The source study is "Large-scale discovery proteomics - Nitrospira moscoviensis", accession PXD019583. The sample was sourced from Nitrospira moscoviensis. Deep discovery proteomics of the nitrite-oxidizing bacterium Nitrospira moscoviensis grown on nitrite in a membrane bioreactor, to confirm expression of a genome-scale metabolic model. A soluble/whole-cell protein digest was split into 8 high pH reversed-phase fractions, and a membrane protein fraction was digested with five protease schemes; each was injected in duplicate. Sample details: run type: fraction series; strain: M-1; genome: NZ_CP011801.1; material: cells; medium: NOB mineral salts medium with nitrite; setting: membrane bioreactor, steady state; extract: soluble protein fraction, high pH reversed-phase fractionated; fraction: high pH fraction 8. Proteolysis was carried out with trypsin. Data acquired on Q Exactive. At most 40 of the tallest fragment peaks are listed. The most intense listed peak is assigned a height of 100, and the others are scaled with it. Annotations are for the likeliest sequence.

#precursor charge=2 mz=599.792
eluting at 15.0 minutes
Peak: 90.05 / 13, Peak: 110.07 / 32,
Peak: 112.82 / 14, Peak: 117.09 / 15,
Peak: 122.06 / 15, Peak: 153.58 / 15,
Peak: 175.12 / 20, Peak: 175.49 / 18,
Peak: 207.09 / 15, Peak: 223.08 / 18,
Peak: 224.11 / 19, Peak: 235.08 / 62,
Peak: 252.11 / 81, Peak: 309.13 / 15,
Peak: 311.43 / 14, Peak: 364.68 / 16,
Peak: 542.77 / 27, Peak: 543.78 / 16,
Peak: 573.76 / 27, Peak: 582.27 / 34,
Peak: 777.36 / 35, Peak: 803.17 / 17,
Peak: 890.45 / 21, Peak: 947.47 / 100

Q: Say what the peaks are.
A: y1 +R = 175.12, y7 = 777.36, y8 +L = 890.45, y9 +G = 947.47, y10(2+) +H = 542.77, b2 +NH = 252.11, b3 +G = 309.13, b2-NH3 = 235.08, a2 = 224.11, H immonium = 110.07

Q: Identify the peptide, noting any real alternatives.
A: NHGLEEGVSTR [99%]

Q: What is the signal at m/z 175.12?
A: m/z 175.12, ion y1, the last residue (R), charge 1+.

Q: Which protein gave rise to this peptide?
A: Protein CbbQ (cbbQ, A0A0K2GIM7), residues 217 to 227.